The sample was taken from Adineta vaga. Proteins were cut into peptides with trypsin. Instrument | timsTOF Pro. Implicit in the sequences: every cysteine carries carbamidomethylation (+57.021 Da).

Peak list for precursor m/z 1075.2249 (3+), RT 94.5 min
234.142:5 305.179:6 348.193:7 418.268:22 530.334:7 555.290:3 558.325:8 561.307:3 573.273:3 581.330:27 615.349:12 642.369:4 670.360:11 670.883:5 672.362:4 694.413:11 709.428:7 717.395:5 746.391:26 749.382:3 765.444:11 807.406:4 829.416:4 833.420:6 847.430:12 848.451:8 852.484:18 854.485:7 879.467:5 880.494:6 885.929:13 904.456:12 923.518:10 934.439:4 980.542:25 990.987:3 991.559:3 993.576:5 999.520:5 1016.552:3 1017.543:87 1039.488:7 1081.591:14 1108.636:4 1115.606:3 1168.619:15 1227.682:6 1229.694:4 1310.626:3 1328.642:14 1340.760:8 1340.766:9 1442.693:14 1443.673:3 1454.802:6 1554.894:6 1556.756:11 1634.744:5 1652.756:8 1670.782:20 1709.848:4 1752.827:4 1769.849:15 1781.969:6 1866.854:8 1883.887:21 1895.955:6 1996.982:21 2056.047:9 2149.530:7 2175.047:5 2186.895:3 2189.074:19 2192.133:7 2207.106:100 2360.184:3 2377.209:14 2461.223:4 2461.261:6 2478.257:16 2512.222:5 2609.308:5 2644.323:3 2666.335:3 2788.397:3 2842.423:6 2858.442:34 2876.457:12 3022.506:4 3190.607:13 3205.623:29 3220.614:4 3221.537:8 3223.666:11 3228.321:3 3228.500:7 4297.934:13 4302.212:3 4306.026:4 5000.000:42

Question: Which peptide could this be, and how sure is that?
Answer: ALYPLGMTGLPIINVNNNCSTGASALYLASK - 0.99

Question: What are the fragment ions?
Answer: y2 = 234.142, y3 = 305.179, y4 = 418.268, y5 = 581.330, y6 = 694.413, y7 = 765.444, y8 = 852.484, y9 = 923.518, y10 = 980.542, y11 = 1081.591, y12 = 1168.619, y13 = 1328.642, y14 = 1442.693, y15 = 1556.756, y16 = 1670.782, y17 = 1769.849, y18 = 1883.887, y19 = 1996.982, y21 = 2207.106, y23 = 2377.209, y24 = 2478.257, y25 = 2609.308, y26 = 2666.335, y28 = 2876.457, b3 = 348.193, b5 = 558.325, b6 = 615.349, b7 = 746.391, b8 = 847.430, b9 = 904.456, b10 = 1017.543, b12 = 1227.682, b13 = 1340.766, b14 = 1454.802, b17 = 1781.969, b19 = 2056.047, y13-H2O = 1310.626, y16-H2O = 1652.756, y17-NH3 = 1752.827, y18-NH3 = 1866.854, y21-H2O = 2189.074, y23-NH3 = 2360.184, y24-NH3 = 2461.223, y28-H2O = 2858.442, y29-NH3 = 3022.506, b8-H2O = 829.416, b10-H2O = 999.520, b25-H2O = 2512.222, b27-H2O = 2788.397, a5 = 530.334, parent = 3223.666

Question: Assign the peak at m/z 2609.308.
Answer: m/z 2609.308 represents y25, namely the last 25 residues (MTGLPIINVNNNCSTGASALYLASK), charge 1+.